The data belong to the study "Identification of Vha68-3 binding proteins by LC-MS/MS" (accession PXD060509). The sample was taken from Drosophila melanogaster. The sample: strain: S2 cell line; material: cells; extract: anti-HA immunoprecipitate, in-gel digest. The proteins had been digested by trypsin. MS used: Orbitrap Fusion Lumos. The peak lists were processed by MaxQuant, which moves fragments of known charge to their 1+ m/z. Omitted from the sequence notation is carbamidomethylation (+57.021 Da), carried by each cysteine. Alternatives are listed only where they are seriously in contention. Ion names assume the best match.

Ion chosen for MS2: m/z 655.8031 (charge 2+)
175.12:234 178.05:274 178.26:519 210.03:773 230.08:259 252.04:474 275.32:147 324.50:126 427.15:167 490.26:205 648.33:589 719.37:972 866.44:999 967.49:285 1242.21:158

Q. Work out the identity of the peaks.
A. 175.12 = y1, 230.08 = b2, 427.15 = b4-H2O, 490.26 = y4, 648.33 = y6, 719.37 = y7, 866.44 = y8, 967.49 = y9

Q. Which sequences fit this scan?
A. {"DNNTFASASLDR": "99%"}